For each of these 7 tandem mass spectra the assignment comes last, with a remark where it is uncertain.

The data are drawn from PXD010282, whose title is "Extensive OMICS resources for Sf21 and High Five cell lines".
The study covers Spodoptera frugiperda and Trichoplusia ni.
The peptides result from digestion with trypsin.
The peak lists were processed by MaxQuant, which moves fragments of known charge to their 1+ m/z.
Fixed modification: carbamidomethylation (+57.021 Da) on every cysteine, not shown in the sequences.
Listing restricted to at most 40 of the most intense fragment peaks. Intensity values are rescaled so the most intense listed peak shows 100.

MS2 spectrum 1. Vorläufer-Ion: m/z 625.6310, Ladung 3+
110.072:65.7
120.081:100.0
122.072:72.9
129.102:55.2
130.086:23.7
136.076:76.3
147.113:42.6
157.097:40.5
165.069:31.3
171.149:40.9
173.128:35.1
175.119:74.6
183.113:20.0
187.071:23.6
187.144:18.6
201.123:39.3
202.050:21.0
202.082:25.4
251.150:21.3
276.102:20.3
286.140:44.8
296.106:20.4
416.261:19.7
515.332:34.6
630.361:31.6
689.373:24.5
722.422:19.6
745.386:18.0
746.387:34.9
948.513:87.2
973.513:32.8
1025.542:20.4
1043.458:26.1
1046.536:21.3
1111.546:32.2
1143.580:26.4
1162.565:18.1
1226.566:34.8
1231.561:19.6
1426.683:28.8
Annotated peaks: y1 at 147.11, b2 at 157.10, b3 at 286.14, y1-17 at 130.09, y10-64 at 1111.55, y11-64 at 1226.57, y13-64 at 1426.68, a2 at 129.10, immonium Y at 136.08
Candidates: {"VGEVTVDM[Oxidation]M[Oxidation]YGGMRGIK": "30%", "VGEVTVDM[Oxidation]MYGGM[Oxidation]RGIK": "15%", "VGEVTVDMM[Oxidation]YGGM[Oxidation]RGIK": "15%", "another sequence or form": "40%"}
The fragments leave the site open.

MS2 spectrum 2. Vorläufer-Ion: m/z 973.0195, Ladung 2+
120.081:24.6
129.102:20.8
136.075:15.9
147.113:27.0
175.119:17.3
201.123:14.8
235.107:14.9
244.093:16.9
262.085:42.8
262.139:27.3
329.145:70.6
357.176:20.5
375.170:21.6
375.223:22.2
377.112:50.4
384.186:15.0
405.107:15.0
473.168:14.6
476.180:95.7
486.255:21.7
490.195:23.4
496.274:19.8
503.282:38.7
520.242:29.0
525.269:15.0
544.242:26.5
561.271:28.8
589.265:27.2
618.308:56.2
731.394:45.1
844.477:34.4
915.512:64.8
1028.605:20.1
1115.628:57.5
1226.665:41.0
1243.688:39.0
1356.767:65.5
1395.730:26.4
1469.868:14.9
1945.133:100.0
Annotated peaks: y1 at 147.11, y2 at 262.14, y3 at 375.22, y4 at 503.28, y5 at 618.31, y6 at 731.39, y7 at 844.48, y8 at 915.51, y9 at 1028.61, y10 at 1115.63, y11 at 1243.69, y12 at 1356.77, y13 at 1469.87, b3 at 329.15, b4 at 476.18, b5 at 589.27, y1-18 at 129.10, y4-17 at 486.26, y11-17 at 1226.67, b5-64 at 525.27, a5 at 561.27, int SI at 201.12, int DQ at 244.09, int NM[Oxidation] at 262.09, int LDQ at 357.18, int NM[Oxidation]I at 375.17, int DNM[Oxidation] at 377.11, int DNM[Oxidation]I at 490.20
Candidates: {"VDNM[Oxidation]IIQSIALLDQLDK": "99%"}
PTMs: oxidation on M4
Molecular formula: C84H145N21O29S
Backbone bonds with an ion: 14 of 16

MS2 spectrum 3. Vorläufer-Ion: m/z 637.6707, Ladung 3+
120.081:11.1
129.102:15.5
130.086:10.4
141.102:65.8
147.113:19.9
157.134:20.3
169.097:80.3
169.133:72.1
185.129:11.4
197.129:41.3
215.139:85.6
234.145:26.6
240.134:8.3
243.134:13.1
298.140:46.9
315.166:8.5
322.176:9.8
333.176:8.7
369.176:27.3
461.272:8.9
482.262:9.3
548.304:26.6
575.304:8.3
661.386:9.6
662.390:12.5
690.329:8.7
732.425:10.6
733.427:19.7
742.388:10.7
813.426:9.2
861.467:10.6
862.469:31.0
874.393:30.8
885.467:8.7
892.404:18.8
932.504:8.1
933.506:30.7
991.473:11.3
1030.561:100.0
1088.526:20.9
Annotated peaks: y1 at 147.11, y5 at 575.30, y9 at 885.47, b9 at 742.39, b10 at 813.43, y1-18 at 129.10, y1-17 at 130.09, immonium F at 120.08
Candidates: {"FAAAAAPAAAAAAPAAAAVEEK": "60%", "another sequence or form": "40%"}

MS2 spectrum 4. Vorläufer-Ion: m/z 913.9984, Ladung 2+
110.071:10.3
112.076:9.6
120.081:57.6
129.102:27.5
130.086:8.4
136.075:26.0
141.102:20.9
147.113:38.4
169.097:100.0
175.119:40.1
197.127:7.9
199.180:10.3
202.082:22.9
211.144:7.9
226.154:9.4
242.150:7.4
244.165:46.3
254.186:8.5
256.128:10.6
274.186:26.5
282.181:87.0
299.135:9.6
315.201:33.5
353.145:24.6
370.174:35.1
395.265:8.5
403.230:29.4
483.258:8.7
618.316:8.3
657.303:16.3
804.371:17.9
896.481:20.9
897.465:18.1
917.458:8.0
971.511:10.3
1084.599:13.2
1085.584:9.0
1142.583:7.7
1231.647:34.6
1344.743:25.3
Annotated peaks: y1 at 147.11, y2 at 244.17, y3 at 315.20, y10 at 1084.60, y11 at 1231.65, y12 at 1344.74, b2 at 202.08, b3 at 299.14, b4 at 370.17, b5 at 483.26, b9 at 971.51, y1-18 at 129.10, y1-17 at 130.09, y2-18 at 226.15, b4-17 at 353.15, int SPA at 256.13, int PAI at 282.18, int PAII at 395.27, immonium F at 120.08
Candidates: {"NSPAIIFIDELDAIAPK": "99%"}
PTMs: none
Molecular formula: C84H135N19O26
Backbone bonds with an ion: 10 of 16

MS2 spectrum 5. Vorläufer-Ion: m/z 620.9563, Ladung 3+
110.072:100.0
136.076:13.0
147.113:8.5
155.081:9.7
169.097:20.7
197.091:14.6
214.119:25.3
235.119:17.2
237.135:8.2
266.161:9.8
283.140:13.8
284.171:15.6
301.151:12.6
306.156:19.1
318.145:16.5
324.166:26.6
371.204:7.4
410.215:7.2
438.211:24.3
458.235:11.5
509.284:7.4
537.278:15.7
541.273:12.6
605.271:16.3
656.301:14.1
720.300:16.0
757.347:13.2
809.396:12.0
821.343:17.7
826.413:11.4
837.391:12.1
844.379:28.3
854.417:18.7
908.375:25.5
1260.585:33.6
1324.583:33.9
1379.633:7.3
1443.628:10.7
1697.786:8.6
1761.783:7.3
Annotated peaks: y1 at 147.11, y2 at 284.17, y3 at 371.20, y4 at 458.24, y5 at 605.27, y6 at 720.30, y7 at 821.34, y8 at 908.38, y12 at 1324.58, y16 at 1761.78, b2 at 214.12, b3 at 301.15, b5 at 537.28, b8 at 854.42, y2-18 at 266.16, y5-64 at 541.27, y6-64 at 656.30, y7-64 at 757.35, y8-64 at 844.38, y12-64 at 1260.59, y13-18 at 1443.63, y16-64 at 1697.79, b2-17 at 197.09, b3-18 at 283.14, b8-17 at 837.39, a5 at 509.28, int PG at 155.08, int HP at 235.12, int VH at 237.14, int SVH-18 at 306.16, int PGY at 318.15, int SVH at 324.17, int NSVH at 438.21, immonium H at 110.07, immonium Y at 136.08
Candidates: {"VNSVHPGYVSTDM[Oxidation]SSHK": "99%"}
PTMs: oxidation on M13
Molecular formula: C78H121N23O28S
Backbone bonds with an ion: 13 of 16

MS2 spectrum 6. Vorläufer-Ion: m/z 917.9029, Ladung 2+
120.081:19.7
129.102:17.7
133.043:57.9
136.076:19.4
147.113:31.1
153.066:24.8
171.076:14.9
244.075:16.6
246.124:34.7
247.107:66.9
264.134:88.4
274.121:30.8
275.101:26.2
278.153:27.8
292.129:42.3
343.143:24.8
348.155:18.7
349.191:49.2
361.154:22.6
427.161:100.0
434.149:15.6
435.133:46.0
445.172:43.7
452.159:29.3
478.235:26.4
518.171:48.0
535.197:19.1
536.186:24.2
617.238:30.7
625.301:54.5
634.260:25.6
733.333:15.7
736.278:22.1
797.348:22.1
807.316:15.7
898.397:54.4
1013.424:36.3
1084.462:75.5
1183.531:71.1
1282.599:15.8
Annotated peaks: y1 at 147.11, y2 at 278.15, y3 at 349.19, y4 at 478.24, y5 at 625.30, y7 at 797.35, y8 at 898.40, y9 at 1013.42, y10 at 1084.46, y11 at 1183.53, y12 at 1282.60, b2 at 292.13, b3 at 452.16, y1-18 at 129.10, b2-18 at 274.12, b2-17 at 275.10, b3-18 at 434.15, b3-17 at 435.13, b4-18 at 535.20, b4-17 at 536.19, b5-18 at 634.26, b6-18 at 733.33, a2 at 264.13, int CTV-18 at 343.14, int FEA at 348.16, int CTV at 361.15, immonium F at 120.08, immonium C(cam) at 133.04, immonium Y at 136.08
Candidates: {"QYCTVVADTGDFEAMK": "99%"}
PTMs: only the fixed ones
Molecular formula: C78H119N19O28S2
Backbone bonds with an ion: 13 of 15

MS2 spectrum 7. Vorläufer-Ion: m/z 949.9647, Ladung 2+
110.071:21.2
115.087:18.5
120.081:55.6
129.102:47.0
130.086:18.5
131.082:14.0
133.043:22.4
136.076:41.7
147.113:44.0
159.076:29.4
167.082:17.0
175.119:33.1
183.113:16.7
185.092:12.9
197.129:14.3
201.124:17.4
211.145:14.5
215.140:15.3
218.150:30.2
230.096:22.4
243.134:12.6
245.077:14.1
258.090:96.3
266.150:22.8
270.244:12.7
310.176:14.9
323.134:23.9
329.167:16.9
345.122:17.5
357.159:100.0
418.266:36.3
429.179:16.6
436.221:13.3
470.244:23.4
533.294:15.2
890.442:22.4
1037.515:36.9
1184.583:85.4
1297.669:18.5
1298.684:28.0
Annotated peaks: y1 at 147.11, y2 at 218.15, y4 at 418.27, y5 at 533.29, y8 at 890.44, y9 at 1037.52, y10 at 1184.58, y11 at 1297.67, b2 at 159.08, y1-18 at 129.10, y1-17 at 130.09, y2-17 at 201.12, a2 at 131.08, int SPC at 345.12, int PCV at 357.16, int PCVL at 470.24, immonium F at 120.08, immonium C(cam) at 133.04
Candidates: {"SASPCVLFFDELDSIAK": "99%"}
PTMs: only the fixed ones
Molecular formula: C85H131N19O28S
Backbone bonds with an ion: 9 of 16